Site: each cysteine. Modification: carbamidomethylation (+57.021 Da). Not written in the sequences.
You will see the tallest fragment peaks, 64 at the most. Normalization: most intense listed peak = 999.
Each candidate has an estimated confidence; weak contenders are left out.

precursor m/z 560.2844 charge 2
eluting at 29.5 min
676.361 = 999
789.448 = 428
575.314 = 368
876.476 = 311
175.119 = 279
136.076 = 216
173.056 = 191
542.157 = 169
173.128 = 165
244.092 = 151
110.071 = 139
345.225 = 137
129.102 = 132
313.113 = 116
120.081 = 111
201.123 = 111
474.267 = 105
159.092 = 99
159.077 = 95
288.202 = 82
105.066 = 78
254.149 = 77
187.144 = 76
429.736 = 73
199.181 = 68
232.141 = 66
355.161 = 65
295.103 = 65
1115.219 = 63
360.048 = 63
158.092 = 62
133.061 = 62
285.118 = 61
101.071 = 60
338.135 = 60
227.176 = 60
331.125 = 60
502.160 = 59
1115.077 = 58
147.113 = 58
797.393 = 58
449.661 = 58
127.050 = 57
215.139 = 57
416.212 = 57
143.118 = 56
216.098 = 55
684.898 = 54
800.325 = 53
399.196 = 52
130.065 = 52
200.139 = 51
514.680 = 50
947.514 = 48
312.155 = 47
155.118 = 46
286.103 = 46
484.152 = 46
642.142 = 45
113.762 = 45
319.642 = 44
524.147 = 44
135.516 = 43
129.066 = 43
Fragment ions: y1 +R 175.12; y2 +G 232.14; y3 +L 345.23; y4 +E 474.27; y5 +T 575.31; y6 +T 676.36; y7 +L 789.45; y8 +S 876.48; y9 +A 947.51; b2 +GD 173.06; b3 +A 244.09; b4 +S 331.13; y1-17 158.09; y8-18(2+) 429.74; b4-18 313.11; a3 216.10; internal AS 159.08; internal SL-28 173.13; internal LT-28 187.14; internal SL 201.12; internal LT 215.14
Peptide call: GDASLTTELGR
ID confidence: very strong
Chemical formula: C45H78N14O19
Theoretical neutral mass: 1118.5568 Da
Cleavages seen: 9 of 10
From protein: 3 beta-hydroxysteroid dehydrogenase/Delta 5-->4-isomerase (Rv1106c, P9WQP7)
Organism: Mycobacterium tuberculosis
Termini: one end was not made by the enzyme
Order taken from the database: G1-D2

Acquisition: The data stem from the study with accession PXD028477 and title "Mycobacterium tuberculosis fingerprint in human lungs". Organisms in this study: Homo sapiens and Mycobacterium tuberculosis H37Rv. Recorded for this sample: material: exhaled breath condensate; extract: total protein, trypsin digest. The peptides come from proteins digested with trypsin. The mass spectrometer used for acquisition was Q Exactive HF-X.